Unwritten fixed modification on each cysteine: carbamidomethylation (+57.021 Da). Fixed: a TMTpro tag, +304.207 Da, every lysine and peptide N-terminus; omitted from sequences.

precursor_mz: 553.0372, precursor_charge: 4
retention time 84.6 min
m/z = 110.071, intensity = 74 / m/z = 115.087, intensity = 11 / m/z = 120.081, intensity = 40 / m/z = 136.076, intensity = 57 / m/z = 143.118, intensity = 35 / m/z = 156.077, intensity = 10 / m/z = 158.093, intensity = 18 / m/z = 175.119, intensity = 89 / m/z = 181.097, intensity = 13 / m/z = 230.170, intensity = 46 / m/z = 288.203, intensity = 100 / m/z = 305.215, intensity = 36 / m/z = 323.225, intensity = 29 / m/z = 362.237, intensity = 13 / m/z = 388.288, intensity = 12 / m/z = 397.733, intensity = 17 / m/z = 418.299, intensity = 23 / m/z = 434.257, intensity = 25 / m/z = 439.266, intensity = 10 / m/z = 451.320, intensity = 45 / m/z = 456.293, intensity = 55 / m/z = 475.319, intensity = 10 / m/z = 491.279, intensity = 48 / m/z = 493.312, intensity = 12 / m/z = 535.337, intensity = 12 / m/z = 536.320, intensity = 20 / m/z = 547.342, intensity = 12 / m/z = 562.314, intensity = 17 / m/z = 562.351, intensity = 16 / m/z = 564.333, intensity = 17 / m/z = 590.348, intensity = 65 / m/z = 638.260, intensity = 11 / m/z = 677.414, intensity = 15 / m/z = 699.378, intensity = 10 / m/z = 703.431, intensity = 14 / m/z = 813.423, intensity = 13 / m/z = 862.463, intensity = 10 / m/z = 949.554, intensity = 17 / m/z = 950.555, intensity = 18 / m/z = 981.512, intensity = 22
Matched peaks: 175.119 y1 | 456.293 y4 | 699.378 y6 | 813.423 y7 | 981.512 y9 | 362.237 b1 | 491.279 b2 | 590.348 b3 | 703.431 b4 | 158.093 y1-17 | 439.266 y4-17 | 562.351 a3 | 136.076 immonium Y | 305.215 tag ion
Hits: {"GEVITTYCPANNEPIAR": "99%"}
Mods: only the fixed ones
Formula: C89[13C]7H154N24[15N]2O31S
Intensity explained: 42%
Backbone bonds with an ion: 9 of 16
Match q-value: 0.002
Source protein: Alpha-aminoadipic semialdehyde dehydrogenase (ALDH7A1, P49419)
Organism: Homo sapiens
Residues the ladder does not order: T5-C8, P9-A10, N12-E13, P14-A16

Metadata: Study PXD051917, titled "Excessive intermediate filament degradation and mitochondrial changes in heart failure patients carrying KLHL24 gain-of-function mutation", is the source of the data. Organism(s): Homo sapiens. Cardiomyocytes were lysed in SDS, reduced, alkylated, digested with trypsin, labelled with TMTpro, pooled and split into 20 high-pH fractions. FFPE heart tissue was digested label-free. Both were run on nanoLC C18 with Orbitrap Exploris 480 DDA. The protease used was trypsin. Peptides were fragmented with HCD and the spectra were recorded on Orbitrap Exploris 480.